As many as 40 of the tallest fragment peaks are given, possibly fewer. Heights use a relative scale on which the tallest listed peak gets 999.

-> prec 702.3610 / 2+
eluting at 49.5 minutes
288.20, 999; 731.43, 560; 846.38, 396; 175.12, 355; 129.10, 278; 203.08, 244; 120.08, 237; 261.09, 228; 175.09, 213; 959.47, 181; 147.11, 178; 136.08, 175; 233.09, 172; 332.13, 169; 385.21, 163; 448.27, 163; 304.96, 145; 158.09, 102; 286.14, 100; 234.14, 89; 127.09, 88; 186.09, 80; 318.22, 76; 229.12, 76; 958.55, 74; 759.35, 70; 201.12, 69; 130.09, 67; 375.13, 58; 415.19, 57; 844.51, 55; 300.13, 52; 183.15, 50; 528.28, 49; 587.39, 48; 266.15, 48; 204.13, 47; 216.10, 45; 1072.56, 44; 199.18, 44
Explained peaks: y1 +K = 147.11, y2 +S = 234.14, y4 +TL = 448.27, y7 +PSV = 731.43, y8 +I = 844.51, y9 +N = 958.55, b2 +ME = 261.09, b3 +N = 375.13, y1-18 = 129.10, y1-17 = 130.09, a2 = 233.09, NAN internal = 300.13, PSVT internal = 385.21
Proposed sequence: MENANIPSVTLSK, secure
Modifications: none
Elemental formula: C59H102N16O21S
Monoisotopic mass: 1402.7126 Da
Error: -3.7 ppm
Explained intensity: 34%
Cleavages seen: 8 of 12
Measured neutral mass: 1402.707 Da
Order not fixed by the main ion series: M1-E2, P7-V9, T10-L11
Likely co-fragmented peptide: AMELLSAC[Carbamidomethyl]QGPAR/2 at m/z 702.34, with y1 = 175.12, b2 = 203.08, b3 = 332.13, y7 = 759.35, y8 = 846.38, y9 = 959.47

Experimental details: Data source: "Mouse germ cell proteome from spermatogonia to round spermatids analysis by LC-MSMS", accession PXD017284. Taxon: Mus musculus. Sample details: material: male germ cells; fraction: fraction 3. Enzyme: trypsin. For these measurements the instrument was Q Exactive HF and fragmentation was done by HCD.